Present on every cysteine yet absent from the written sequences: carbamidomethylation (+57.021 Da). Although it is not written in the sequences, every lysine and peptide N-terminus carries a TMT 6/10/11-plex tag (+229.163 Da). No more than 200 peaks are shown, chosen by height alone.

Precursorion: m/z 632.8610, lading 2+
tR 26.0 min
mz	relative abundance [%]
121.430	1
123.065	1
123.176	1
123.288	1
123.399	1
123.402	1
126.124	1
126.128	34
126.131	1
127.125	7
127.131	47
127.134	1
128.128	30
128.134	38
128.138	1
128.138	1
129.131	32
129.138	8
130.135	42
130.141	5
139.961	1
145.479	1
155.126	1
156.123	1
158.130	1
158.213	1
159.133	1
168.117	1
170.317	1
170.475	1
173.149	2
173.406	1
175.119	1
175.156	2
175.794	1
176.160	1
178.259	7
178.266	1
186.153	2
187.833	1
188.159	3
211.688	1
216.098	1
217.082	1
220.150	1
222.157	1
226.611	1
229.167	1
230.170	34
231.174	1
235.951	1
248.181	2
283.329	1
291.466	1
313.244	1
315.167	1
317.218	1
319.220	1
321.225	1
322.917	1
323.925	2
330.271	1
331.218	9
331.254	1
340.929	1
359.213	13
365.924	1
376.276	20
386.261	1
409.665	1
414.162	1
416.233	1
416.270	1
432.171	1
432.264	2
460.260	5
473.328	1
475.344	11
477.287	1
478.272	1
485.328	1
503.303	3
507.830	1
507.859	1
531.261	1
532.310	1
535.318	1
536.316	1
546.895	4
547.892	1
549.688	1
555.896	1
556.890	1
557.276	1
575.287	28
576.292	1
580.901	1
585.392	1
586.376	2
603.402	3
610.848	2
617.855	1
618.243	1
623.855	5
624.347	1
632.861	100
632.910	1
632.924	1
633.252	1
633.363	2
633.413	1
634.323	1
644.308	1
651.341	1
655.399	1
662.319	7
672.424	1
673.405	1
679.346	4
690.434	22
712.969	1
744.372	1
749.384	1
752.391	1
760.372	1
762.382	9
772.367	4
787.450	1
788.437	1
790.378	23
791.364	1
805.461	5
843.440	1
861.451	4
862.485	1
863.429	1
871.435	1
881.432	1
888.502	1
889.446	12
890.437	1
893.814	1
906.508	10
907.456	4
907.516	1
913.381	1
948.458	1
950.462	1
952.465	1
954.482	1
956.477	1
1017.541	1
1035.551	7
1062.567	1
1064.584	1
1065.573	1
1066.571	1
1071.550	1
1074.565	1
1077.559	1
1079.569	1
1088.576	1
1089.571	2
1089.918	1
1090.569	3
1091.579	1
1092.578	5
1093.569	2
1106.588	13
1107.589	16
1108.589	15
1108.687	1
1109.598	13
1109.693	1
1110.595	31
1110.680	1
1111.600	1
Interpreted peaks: y1 +K 376.276, y2 +V 475.344, y3 +Q 603.402, y4 +S 690.434, y5 +D 805.461, y6 +T 906.508, b1 +E 359.213, b2 +T 460.260, b3 +D 575.287, b4 +S 662.319, b5 +Q 790.378, b6 +V 889.446, y3-H2O 585.392, y3-NH3 586.376, y4-H2O 672.424, y4-NH3 673.405, y5-H2O 787.450, y5-NH3 788.437, y6-H2O 888.502, b3-H2O 557.276, b4-H2O 644.308, b5-H2O 772.367, b6-H2O 871.435, a1 331.218, a2 432.264, a4 634.323, a5 762.382, a6 861.451, precursor-H2O(2+) 623.855, precursor-NH3(2+) 624.347, precursor(2+) 632.861, SQ internal 216.098, TD internal 217.082, SQV internal 315.167, TDSQ internal 432.171, tag ion 230.170, reporter ion 126.124, reporter ion 126.128, reporter ion 126.131, reporter ion 127.125, reporter ion 127.131, reporter ion 127.134, reporter ion 128.128, reporter ion 128.134, reporter ion 128.138, reporter ion 128.138, reporter ion 129.131, reporter ion 129.138, reporter ion 130.135, reporter ion 130.141, tag ion M+1 231.174, b3 M+1 576.292, y6 M+1 907.516
Assignment: ETDSQVK
Estimated probability: 99%
Chemical formula: C48[13C]8H95N11[15N]2O19
Calculated monoisotopic mass: 1263.7076 Da
Error: -0.1 ppm
Explained intensity: 74%
Backbone bonds with an ion: 6 of 6
Neutral mass: 1263.707 Da
Order not shown by the fragments: none

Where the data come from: The material is from Cricetulus griseus. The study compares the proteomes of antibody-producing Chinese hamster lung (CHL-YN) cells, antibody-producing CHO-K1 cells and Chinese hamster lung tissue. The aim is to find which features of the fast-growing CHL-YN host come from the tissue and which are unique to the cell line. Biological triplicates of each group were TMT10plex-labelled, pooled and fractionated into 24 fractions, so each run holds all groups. Conditions of this sample: tmt channels: CHO-K1-IgG cells, CHL-YN-IgG cells, lung tissue (triplicates); fraction: 12. The peptides result from digestion with trypsin. Data were collected with HCD fragmentation on Orbitrap Fusion Lumos.